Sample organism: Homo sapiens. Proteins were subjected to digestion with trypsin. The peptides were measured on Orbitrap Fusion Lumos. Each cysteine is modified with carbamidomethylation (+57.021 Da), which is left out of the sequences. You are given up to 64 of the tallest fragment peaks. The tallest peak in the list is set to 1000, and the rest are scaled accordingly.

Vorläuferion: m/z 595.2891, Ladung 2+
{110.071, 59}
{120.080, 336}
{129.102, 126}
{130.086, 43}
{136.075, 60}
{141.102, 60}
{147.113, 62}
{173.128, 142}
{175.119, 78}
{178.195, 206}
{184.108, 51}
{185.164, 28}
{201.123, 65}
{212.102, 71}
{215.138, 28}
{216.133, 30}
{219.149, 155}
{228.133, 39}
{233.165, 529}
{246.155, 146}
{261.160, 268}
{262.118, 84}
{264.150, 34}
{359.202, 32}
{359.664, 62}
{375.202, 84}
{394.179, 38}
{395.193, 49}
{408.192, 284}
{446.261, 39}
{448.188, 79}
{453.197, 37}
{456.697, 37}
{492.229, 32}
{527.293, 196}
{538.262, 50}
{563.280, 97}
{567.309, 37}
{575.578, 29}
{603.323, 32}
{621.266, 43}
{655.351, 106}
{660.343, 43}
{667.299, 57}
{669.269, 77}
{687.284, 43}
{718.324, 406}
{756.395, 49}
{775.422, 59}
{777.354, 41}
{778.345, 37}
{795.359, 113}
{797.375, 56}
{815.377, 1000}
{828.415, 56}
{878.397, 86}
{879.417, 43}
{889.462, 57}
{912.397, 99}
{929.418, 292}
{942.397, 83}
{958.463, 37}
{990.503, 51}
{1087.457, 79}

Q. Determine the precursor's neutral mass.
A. Neutral mass = 2 × (m/z − 1.00728) = 1188.564 Da.

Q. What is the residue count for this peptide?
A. Residues: 10.

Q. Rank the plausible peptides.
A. LFNPPEESEK (99%)

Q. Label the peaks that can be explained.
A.
147.113  y1
492.229  y4
621.266  y5
718.324  y6
359.664  y6(2+)
815.377  y7
408.192  y7(2+)
929.418  y8
261.160  b2
375.202  b3
129.102  y1-H2O
130.086  y1-NH3
912.397  y8-NH3
456.697  y8-NH3(2+)
233.165  a2
184.108  NP-CO internal
212.102  NP internal
262.118  FN internal
453.197  PPEE internal
669.269  PPEESE internal
120.080  F immonium